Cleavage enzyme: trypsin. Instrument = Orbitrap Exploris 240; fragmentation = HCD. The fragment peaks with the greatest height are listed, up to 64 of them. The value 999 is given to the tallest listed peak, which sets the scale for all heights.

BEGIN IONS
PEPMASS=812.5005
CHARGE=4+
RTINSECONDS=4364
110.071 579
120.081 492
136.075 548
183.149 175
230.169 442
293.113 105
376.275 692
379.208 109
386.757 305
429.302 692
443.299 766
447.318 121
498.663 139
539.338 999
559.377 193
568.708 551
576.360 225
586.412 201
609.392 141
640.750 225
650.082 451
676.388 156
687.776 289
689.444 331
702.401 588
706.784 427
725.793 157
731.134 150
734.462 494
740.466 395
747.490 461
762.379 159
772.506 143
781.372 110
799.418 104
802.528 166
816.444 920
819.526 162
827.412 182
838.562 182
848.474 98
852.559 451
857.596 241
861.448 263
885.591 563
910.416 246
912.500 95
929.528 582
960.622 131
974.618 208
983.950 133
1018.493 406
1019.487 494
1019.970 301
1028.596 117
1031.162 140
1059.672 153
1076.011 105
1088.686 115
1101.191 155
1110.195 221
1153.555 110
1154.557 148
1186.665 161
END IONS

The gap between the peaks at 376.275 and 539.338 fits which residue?
Gap: 163.063 | Match: tyrosine (Y) | Residue mass: 163.063

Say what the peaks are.
539.34 y2, 816.44 y4, 443.30 b4++, 376.28 y1, 702.40 y3, 929.53 y5, 885.59 b4, 568.71 b10+++, 136.08 imm(Y), 120.08 imm(F), 747.49 b8++, 650.08 b12+++, 852.56 b10++, 230.17 tag ion, 706.78 b14+++, 740.47 b15+++, 386.76 b3++, 687.78 b13+++, 857.60 a4, 1110.20 b15++, 974.62 b12++, 819.53 int. PGPK[TMT6plex]PL, 1186.67 y8, 1101.19 b15-H2O++, 1059.67 b14++, 772.51 b3, 609.39 int. PGPK[TMT6plex], 1031.16 b13++, 498.66 b8+++, 1028.60 y6, 799.42 y4-NH3, 912.50 y5-NH3

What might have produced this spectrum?
* [TMT6plex]-K[TMT6plex]QGIPGPK[TMT6plex]PLPFLGTVLNYYK[TMT6plex] 99%

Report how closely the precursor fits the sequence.
Error in ppm: +0.4 (calculated m/z 812.5002).